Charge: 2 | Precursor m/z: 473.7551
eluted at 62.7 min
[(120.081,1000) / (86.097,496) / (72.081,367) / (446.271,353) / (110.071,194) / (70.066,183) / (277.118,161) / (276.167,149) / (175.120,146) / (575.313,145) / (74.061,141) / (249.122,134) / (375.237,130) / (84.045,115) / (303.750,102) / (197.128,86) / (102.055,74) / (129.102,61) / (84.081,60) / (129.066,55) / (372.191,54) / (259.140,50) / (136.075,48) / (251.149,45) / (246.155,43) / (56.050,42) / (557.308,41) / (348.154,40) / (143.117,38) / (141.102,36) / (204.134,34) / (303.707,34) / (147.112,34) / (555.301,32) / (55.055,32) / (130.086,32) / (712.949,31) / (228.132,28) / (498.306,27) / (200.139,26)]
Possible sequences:
#1 [Gln->pyro-Glu]-QIFEAVTR: 99%
Calculated mass: 945.4920 Da
Error: +3.9 ppm
Observed mass: 945.496 Da
Assigned peaks: 72.081: immonium V, 74.061: immonium T, 84.045: a1, 86.097: immonium L/I, 102.055: immonium E, 120.081: immonium F, 175.120: y1, 197.128: a2, 249.122: internal-FE-CO, 259.140: y2-NH3, 276.167: y2, 277.118: internal-FE, 348.154: internal-FEA, 372.191: b3, 375.237: y3, 446.271: y4, 557.308: y5-H2O, 575.313: y5

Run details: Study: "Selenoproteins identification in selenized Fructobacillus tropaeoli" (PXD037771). The origin of the sample is Fructobacillus tropaeoli. Experimental condition: strain: CRL 2034; material: cell-free extract; medium: MRSf; time: 24 h growth; extract: size-exclusion chromatography selenium peak fraction, trypsin digest. Digestion enzyme: trypsin. The mass spectrometer used was Q Exactive HF, with HCD as the fragmentation method.